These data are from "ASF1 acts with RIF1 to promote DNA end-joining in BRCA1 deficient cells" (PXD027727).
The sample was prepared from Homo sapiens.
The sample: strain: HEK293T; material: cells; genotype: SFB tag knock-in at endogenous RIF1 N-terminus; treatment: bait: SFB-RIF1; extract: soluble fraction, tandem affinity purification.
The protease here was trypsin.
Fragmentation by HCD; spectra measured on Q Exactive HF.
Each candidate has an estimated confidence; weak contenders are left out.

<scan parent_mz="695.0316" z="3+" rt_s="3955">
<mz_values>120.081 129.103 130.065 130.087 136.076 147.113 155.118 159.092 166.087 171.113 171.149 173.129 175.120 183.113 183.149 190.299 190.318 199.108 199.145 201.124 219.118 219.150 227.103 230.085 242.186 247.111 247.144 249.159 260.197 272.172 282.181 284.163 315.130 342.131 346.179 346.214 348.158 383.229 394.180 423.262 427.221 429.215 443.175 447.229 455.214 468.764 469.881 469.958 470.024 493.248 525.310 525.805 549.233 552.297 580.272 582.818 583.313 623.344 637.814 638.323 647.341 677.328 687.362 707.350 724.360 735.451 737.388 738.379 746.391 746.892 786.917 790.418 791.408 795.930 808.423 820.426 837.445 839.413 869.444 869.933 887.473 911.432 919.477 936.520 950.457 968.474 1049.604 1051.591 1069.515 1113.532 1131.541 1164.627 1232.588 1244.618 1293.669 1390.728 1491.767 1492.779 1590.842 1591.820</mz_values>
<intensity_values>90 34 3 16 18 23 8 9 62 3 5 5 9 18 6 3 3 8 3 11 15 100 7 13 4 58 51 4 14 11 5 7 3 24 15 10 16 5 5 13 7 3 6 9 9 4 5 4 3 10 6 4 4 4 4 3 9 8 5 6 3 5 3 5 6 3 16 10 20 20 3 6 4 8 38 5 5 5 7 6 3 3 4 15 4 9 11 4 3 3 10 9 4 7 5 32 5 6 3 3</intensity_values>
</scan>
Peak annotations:
147.113,y1 +K
260.197,y2 +I
423.262,y3 +Y
623.344,y5 +AE
737.388,y6 +N
808.423,y7 +A
936.520,y8 +K
468.764,y8^2
1049.604,y9 +L
525.310,y9^2
1164.627,y10 +D
582.818,y10^2
1293.669,y11 +E
647.341,y11^2
1390.728,y12 +P
1491.767,y13 +T
746.391,y13^2
1590.842,y14 +V
795.930,y14^2
869.444,y15^2 +M(ox)
247.144,b2 +FV
346.214,b3 +V
493.248,b4 +M(ox)
790.418,b7 +VTP
129.103,y1-18
130.087,y1-17
242.186,y2-18
791.408,y7-17
687.362,y12-17^2
786.917,y14-18^2
837.445,y15-64^2
219.150,a2
171.113,internal-TP-28
171.149,internal-VV-28
173.129,internal-VT-28
183.113,internal-VT-18
199.108,internal-TP
199.145,internal-VV
201.124,internal-VT
219.118,internal-VM(ox)-28
227.103,internal-PE
247.111,internal-VM(ox)
315.130,internal-NAE
342.131,internal-PED
346.179,internal-VVM(ox)
348.158,internal-M(ox)VT
427.221,internal-VTPE
447.229,internal-VM(ox)VT
455.214,internal-PEDL
583.313,internal-PEDLK
120.081,immonium F
136.076,immonium Y
746.892,y13^2 13C
1492.779,y13 13C
Hits:
1. FVVM(ox)VTPEDLKANAEYIK, probability 99%
Modified residues: oxidation on M4 | Molecular formula: C95H151N21O29S | Calculated mass: 2082.0707 Da | Order taken from the database: F1-V2, A14-E15